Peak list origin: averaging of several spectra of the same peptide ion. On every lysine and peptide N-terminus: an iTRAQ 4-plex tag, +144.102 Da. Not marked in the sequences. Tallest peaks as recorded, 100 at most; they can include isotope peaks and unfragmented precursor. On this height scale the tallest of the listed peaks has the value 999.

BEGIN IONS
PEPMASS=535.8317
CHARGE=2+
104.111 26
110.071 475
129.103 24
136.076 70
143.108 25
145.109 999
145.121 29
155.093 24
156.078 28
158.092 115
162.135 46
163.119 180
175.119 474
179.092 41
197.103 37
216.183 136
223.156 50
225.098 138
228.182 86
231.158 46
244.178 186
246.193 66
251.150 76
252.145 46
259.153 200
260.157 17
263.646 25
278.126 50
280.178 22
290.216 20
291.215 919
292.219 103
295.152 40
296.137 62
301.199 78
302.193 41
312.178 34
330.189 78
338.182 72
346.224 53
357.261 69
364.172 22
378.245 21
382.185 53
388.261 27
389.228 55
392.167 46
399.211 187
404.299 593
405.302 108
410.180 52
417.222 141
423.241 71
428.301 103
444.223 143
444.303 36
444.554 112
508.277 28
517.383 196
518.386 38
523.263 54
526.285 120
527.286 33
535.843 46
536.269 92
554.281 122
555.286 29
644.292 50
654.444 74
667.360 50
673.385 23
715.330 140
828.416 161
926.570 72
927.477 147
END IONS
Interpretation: NASHLLK
Est. probability: 99%
Alternative assignments: -
Modifications: only the fixed ones
Chemical formula: C42[13C]6H83N13[15N]2O12
Matched intensity: 57%
Protein's organism: Arabidopsis thaliana
Residues whose order the peaks leave open: none
Fragment matches:
* 110.071 = imm(H)
* 145.109 = intact tag
* 231.158 = a1
* 259.153 = b1
* 260.157 = b1 isotope
* 278.126 = internal-ASH-H2O
* 291.215 = y1
* 292.219 = y1 isotope
* 296.137 = internal-ASH
* 302.193 = a2
* 312.178 = b2-H2O
* 330.189 = b2
* 338.182 = internal-SHL
* 389.228 = a3
* 399.211 = b3-H2O
* 404.299 = y2
* 405.302 = y2 isotope
* 417.222 = b3
* 517.383 = y3
* 518.386 = y3 isotope
* 526.285 = a4
* 527.286 = a4 isotope
* 554.281 = b4
* 555.286 = b4 isotope
* 654.444 = y4
* 667.360 = b5

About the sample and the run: The sample was sourced from Arabidopsis thaliana. Precursor fragmentation: HCD.